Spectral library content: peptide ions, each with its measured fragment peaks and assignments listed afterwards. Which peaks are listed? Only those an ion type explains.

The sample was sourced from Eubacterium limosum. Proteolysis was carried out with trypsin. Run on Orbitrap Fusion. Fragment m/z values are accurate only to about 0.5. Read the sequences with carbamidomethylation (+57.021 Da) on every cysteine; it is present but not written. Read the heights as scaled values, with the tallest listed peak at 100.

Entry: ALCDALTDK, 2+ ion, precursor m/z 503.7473
157.20 14 a2
185.18 17 b2
262.20 4 y2
345.23 15 b3
363.24 14 y3
364.23 2 y3 iso1
411.93 77 y7++
460.16 4 b4
468.48 15 y8++
476.36 7 y4
494.71 9 p-H2O++
531.27 4 b5
532.29 1 b5 iso1
547.40 8 y5
548.37 2 y5 iso1
644.40 8 b6
662.46 35 y6
663.42 13 y6 iso1
745.44 3 b7
746.46 1 b7 iso1
804.47 4 y7-H2O
805.45 7 y7-NH3
806.47 2 y7-NH3 iso1
822.43 100 y7
823.37 45 y7 iso1
860.39 2 b8
861.47 1 b8 iso1
Conf.: 0.99

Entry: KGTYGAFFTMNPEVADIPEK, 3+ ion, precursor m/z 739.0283
373.23 47 y3
374.13 8 y3 iso1
486.38 14 y4
499.43 100 y9++
544.01 13 b10-H2O++
552.88 6 b10++
556.51 24 y10++
578.32 6 b6
579.34 3 b6 iso1
601.49 51 y5
602.39 8 y5 iso1
609.96 49 b11++
621.97 6 y11++
658.56 6 b12++
672.42 34 y6
673.43 12 y6 iso1
722.85 11 b13++
725.38 6 b7
726.46 3 b7 iso1
771.49 21 y7
772.58 30 b14++
808.16 21 b15++
819.74 11 y14++
865.62 26 b16++
872.51 7 b8
900.63 6 y8
922.23 88 b17++
955.52 5 b9-H2O
973.57 15 b9
974.52 7 b9 iso1
979.56 7 y9-H2O
997.61 55 y9
998.59 31 y9 iso1
1104.57 16 b10
1105.55 11 b10 iso1
1111.63 18 y10
1112.63 8 y10 iso1
1201.64 7 b11-NH3
1202.64 5 b11-NH3 iso1
1218.62 34 b11
1219.63 23 b11 iso1
Conf.: 0.99

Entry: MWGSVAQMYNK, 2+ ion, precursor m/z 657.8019
261.26 4 y2
290.12 19 a2
318.18 29 b2
375.25 6 b3
424.27 10 y3
444.23 4 b4-H2O
462.21 4 b4
533.24 6 a5
543.25 16 b5-H2O
544.29 4 b5-H2O iso1
555.26 14 y4
556.18 4 y4 iso1
561.20 16 b5
562.21 4 b5 iso1
592.50 15 y10++
614.35 7 b6-H2O
649.09 35 p-H2O++
666.34 4 y5-NH3
683.31 16 y5
684.31 5 y5 iso1
743.36 3 b7-NH3
754.40 51 y6
755.31 16 y6 iso1
853.41 13 y7
854.42 7 y7 iso1
940.48 8 y8
941.53 5 y8 iso1
997.46 100 y9
998.50 40 y9 iso1
1054.54 6 b9
1168.53 7 b10
1169.58 3 b10 iso1
1183.56 6 y10
1184.62 4 y10 iso1
Conf.: 0.99

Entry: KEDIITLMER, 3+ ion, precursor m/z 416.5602
274.89 19 y4++
300.23 28 b5++
304.23 14 y2
325.29 62 y5++
350.78 29 b6++
398.41 51 b7-H2O++
407.46 59 b7++
410.72 100 p-H2O+++
435.25 52 y3
436.16 11 y3 iso1
472.71 25 b8++
486.29 28 b4
487.26 8 b4 iso1
537.45 8 b9++
548.32 16 y4
549.22 3 y4 iso1
599.30 39 b5
600.41 7 b5 iso1
649.38 36 y5
650.35 11 y5 iso1
700.39 12 b6
701.26 4 b6 iso1
Conf.: 0.99

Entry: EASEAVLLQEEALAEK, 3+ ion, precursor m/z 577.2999
276.21 20 y2
347.24 81 y3
395.19 17 y7++
399.21 20 b4-H2O
407.33 49 b8++
459.29 70 y8++
515.92 67 y9++
531.41 27 y5
587.39 60 b6
621.93 79 y11++
657.71 89 y12++
660.42 34 y6
682.38 27 b7-H2O
692.63 100 b13++
700.41 50 b7
728.08 63 b14++
789.38 61 y7
790.30 36 y7 iso1
813.48 16 b8
917.47 59 y8
918.50 28 y8 iso1
Conf.: 0.99